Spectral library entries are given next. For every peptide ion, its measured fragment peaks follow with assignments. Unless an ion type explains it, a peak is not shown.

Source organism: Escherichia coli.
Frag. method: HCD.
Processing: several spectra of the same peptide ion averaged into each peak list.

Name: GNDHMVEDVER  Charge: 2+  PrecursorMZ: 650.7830
110.070 100 H immonium
175.117 31 y1
396.159 25 a4
403.226 35 y3
424.154 29 b4
507.732 32 y8^2
555.191 20 b5
647.291 28 y5
746.359 66 y6
877.398 73 y7
Confidence: 99%

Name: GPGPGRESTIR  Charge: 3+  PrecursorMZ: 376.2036
84.045 4 E-H2O immonium
86.097 22 L/I immonium
102.055 3 E immonium
112.087 2 R-NH3 immonium
127.087 40 a2
155.081 18 b2
158.092 2 y1-NH3
175.119 14 y1
212.103 4 b3
288.203 2 y2
305.839 6 y8^3
357.197 17 y10^3
370.201 10 precursor-H2O^3
409.728 6 y7^2
449.742 3 y8-NH3^2
458.254 29 y8^2
477.760 4 y9-H2O^2
478.253 8 y9-NH3^2
486.765 100 y9^2
535.292 3 y10^2
Confidence: 99%

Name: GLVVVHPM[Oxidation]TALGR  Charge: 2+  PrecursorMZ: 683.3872
143.118 22 a2
171.113 26 b2
175.119 27 y1
270.182 100 b3
341.256 25 a4
369.250 55 b4
449.733 20 y8^2
605.378 14 b6
651.392 15 precursor-CH4SO^2
697.401 98 y7-CH4SO
761.400 52 y7
834.460 51 y8-CH4SO
898.461 24 y8
933.529 30 y9-CH4SO
997.526 14 y9
Confidence: 99%

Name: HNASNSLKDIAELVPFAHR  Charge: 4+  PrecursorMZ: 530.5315
175.120 17 y1
185.166 9 internal LV-CO
201.089 4 internal AE
201.124 7 internal SL
213.161 5 internal LV
217.135 11 internal PF-CO
229.120 3 internal DI
244.131 11 internal KD
245.131 6 internal PF
252.110 9 b2
383.218 18 y3
484.235 11 b9^2
524.219 3 b5
540.778 9 b10^2
576.299 5 b11^2
610.318 7 y5-NH3
627.339 100 y5
631.811 4 b12-H2O^2
640.819 15 b12^2
697.360 8 b13^2
706.330 7 b7-H2O
707.322 4 b7-H2O M+1
724.341 16 b7
852.437 3 b8
967.465 5 b9
Confidence: 99%

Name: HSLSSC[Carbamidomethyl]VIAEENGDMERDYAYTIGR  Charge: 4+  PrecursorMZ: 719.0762
201.087 15 internal AE
225.098 11 b2
232.140 8 y2
327.637 9 b6-H2O^2
386.176 11 b7^2
425.214 8 b4
442.718 9 b8^2
446.272 13 y4
494.236 8 b5-H2O
557.786 9 y9^2
609.336 15 y5
654.266 17 b6-H2O
672.276 55 b6
687.827 34 y11^2
743.349 15 a7
753.333 14 b7-H2O
771.345 96 b7
773.851 20 y13^2
830.872 41 y14^2
843.435 17 y7
884.429 19 b8
886.391 11 y15-H2O^2
886.886 13 y15-NH3^2
895.393 39 y15^2
950.909 12 y16-H2O^2
955.468 8 b9
959.915 51 y16^2
986.925 13 y17-NH3^2
995.434 100 y17^2
1051.976 31 y18^2
Confidence: 99%